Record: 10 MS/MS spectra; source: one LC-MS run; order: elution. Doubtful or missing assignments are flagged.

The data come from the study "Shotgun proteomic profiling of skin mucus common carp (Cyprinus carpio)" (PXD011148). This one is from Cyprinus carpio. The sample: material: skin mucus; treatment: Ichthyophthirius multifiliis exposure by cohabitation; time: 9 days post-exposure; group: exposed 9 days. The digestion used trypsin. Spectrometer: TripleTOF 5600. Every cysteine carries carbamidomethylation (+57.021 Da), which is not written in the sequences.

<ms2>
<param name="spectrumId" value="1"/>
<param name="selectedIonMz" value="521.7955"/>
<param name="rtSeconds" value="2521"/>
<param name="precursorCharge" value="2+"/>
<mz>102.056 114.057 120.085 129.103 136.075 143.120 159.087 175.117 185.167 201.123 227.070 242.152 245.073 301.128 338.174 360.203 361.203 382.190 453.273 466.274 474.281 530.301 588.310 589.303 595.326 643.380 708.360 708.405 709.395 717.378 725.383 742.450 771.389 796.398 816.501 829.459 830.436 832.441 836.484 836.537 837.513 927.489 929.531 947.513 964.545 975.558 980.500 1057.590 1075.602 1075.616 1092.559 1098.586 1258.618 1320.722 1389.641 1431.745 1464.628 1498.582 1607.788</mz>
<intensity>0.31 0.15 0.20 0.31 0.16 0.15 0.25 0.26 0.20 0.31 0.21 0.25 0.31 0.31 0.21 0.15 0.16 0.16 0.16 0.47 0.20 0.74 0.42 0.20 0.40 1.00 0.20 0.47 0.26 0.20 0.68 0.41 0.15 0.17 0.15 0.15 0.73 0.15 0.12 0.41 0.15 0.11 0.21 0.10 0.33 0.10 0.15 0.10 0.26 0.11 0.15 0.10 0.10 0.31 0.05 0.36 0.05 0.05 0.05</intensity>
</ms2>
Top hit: GGWVLIQNR
Probability correct: 0.70
Ion assignments: 159.087 [immonium W] | 175.117 [y1] | 301.128 [b3] | 382.190 [b4-H2O] | 530.301 [y4] | 643.380 [y5] | 742.450 [y6]

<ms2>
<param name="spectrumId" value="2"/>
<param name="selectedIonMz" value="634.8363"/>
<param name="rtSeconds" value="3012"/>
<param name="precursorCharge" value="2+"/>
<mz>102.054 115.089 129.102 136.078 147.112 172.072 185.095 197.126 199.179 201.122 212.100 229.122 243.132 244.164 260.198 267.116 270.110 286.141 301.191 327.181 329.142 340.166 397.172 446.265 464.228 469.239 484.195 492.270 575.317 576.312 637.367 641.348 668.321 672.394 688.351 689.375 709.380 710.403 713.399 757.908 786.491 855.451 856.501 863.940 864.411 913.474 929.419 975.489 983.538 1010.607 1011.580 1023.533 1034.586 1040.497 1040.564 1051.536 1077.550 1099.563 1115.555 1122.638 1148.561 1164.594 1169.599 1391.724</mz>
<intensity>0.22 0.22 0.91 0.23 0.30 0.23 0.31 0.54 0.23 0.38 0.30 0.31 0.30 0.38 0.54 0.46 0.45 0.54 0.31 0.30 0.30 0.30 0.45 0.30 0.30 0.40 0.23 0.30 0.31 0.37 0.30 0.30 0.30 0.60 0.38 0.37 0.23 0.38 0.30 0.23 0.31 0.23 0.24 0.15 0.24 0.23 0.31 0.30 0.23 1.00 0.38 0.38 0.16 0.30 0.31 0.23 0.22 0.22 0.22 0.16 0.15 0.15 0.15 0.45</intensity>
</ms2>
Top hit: VEGPDVDISLPK
Probability correct: 0.75
Ion assignments: 102.054 [immonium E] | 129.102 [y1-H2O] | 147.112 [y1] | 201.122 [a2] | 229.122 [b2] | 244.164 [y2] | 270.110 [GPD internal] | 286.141 [b3] | 492.270 [y9++] | 576.312 [y11-H2O++] | 672.394 [y6] | 983.538 [y9] | 1023.533 [y10-NH3] | 1040.564 [y10] | 1169.599 [y11]

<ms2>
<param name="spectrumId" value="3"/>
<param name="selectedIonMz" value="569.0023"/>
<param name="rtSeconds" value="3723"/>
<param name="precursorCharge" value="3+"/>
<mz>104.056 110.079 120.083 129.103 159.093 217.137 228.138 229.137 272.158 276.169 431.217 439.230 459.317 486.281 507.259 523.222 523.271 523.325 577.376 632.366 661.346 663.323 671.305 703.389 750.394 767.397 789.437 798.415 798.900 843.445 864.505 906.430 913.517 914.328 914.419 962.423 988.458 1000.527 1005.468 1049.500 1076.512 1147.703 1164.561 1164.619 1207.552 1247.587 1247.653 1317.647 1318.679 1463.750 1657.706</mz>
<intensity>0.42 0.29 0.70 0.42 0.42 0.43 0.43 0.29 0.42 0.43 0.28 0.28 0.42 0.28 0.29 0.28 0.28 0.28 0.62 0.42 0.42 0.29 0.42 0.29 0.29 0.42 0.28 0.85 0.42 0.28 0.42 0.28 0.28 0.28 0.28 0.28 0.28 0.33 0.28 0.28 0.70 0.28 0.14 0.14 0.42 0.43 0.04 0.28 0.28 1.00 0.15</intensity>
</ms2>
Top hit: no confident match

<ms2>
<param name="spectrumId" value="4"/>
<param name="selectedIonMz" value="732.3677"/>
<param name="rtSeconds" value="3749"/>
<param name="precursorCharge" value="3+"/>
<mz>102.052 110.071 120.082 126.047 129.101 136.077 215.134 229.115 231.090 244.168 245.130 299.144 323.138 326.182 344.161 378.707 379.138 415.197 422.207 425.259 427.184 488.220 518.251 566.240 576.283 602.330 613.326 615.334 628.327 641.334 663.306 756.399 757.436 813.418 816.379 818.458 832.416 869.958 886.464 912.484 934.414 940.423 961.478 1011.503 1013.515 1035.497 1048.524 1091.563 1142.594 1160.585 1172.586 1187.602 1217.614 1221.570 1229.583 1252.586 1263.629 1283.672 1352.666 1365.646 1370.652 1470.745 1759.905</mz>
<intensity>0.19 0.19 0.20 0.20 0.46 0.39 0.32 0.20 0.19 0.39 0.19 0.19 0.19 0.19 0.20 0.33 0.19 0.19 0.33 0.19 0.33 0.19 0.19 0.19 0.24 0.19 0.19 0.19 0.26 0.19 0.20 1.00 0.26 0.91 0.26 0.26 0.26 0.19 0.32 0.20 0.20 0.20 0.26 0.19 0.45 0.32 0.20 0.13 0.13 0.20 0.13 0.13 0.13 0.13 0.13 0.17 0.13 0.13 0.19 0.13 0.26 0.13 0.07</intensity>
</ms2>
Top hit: GQHVPGSPFQFTVGPLGEGGAR
Probability correct: 0.90
Matched intensity: 36%
Ion assignments: 110.071 [immonium H] | 120.082 [immonium F] | 323.138 [b3] | 378.707 [y8++] | 422.207 [b4] | 518.251 [b10++] | 576.283 [b6] | 641.334 [y7-H2O] | 663.306 [b7] | 756.399 [y8] | 813.418 [y9] | 912.484 [y10] | 1013.515 [y11] | 1035.497 [b10] | 1142.594 [y12-H2O] | 1160.585 [y12] | 1365.646 [b13-NH3]

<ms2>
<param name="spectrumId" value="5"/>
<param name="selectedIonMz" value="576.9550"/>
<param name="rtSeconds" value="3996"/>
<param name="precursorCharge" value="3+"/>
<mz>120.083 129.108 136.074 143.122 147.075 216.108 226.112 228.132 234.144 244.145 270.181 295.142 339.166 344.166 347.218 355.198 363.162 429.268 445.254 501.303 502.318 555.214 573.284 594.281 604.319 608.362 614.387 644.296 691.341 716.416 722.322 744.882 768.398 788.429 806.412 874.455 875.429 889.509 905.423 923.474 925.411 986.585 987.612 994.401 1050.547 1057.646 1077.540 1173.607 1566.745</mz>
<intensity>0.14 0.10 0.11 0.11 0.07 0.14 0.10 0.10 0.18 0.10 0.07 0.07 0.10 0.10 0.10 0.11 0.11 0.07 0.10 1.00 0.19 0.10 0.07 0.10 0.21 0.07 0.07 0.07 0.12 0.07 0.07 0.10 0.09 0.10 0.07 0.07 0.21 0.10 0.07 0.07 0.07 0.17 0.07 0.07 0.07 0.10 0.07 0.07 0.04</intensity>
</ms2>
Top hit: no peptide assigned

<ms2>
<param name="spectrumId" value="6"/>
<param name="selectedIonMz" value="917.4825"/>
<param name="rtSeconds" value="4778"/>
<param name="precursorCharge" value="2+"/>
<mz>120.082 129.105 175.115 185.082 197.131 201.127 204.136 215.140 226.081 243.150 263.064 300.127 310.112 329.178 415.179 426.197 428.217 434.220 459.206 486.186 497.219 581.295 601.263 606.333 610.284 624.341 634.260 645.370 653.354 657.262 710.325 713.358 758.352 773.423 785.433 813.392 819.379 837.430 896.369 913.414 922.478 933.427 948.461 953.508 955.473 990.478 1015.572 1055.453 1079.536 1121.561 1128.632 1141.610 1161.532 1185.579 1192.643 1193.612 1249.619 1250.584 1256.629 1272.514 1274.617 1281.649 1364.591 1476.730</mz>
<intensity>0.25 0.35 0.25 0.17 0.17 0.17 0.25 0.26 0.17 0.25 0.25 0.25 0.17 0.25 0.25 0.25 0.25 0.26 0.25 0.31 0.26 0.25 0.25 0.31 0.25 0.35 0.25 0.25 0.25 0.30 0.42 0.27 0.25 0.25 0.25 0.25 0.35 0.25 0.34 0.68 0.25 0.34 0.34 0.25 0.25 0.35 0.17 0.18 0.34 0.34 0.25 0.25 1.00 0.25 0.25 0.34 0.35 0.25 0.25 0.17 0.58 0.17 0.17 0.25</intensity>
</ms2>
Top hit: not identified

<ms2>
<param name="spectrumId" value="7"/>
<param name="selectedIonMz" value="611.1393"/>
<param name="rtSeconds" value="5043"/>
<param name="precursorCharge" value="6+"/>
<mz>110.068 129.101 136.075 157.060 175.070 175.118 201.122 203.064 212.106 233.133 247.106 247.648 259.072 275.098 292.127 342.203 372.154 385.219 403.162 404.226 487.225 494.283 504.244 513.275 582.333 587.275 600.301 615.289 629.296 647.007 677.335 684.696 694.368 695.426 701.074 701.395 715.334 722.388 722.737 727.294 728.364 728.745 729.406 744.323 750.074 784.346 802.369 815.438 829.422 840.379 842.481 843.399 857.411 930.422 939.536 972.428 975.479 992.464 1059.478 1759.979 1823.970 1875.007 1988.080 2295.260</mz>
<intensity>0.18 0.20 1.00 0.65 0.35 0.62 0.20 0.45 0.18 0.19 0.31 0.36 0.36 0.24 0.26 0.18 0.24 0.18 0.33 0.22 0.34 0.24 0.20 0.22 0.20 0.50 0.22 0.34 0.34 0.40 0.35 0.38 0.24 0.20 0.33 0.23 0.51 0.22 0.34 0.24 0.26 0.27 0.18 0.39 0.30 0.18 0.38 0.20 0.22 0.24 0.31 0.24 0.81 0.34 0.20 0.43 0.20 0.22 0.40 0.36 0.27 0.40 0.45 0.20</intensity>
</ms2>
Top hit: unidentified

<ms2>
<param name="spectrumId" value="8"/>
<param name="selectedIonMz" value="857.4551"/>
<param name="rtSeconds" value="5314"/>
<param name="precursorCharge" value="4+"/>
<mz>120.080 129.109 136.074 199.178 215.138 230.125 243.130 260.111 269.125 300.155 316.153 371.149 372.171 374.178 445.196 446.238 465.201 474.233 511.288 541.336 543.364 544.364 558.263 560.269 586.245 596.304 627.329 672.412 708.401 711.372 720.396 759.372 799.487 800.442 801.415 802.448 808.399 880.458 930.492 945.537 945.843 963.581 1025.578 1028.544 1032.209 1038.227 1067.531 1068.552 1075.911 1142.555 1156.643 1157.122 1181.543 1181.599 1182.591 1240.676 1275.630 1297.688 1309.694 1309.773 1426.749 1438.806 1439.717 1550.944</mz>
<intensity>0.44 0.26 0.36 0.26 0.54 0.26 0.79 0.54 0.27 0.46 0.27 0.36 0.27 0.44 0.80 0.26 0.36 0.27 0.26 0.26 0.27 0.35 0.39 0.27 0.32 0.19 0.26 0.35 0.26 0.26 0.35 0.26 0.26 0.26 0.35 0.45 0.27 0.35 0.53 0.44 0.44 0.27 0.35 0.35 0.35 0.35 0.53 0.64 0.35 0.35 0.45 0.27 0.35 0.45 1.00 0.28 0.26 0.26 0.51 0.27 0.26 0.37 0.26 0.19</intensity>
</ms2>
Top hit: unidentified

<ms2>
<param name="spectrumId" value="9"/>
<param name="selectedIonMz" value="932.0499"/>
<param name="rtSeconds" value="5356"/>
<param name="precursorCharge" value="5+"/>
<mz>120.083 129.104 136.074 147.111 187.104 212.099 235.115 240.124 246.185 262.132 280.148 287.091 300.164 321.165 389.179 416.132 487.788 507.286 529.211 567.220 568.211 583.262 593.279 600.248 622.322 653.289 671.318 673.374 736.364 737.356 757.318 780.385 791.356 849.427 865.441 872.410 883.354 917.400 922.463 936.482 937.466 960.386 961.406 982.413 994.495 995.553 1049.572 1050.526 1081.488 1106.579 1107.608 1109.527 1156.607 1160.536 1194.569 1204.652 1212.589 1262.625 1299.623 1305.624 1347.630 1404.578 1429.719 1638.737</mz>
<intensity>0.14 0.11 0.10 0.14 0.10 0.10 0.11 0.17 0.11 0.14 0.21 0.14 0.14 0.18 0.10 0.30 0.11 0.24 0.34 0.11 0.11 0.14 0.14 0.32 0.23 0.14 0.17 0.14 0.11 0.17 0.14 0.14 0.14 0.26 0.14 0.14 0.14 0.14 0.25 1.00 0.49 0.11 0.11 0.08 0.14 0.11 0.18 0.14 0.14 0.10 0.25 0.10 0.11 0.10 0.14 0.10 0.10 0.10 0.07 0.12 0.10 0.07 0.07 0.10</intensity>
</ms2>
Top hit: not identified

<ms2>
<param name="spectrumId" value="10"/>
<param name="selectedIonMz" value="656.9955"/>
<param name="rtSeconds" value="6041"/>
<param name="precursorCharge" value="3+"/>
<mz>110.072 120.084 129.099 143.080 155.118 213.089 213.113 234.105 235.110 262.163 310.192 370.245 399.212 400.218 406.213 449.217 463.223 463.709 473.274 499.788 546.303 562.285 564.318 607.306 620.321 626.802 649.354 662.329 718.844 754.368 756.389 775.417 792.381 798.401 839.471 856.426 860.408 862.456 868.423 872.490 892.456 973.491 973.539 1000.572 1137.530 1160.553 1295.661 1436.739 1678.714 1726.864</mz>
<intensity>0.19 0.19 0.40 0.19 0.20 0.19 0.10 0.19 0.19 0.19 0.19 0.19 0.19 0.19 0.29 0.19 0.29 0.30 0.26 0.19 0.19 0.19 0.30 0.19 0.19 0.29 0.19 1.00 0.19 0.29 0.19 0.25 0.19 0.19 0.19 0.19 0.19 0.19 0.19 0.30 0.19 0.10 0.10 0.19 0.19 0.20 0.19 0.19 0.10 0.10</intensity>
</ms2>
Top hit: unassigned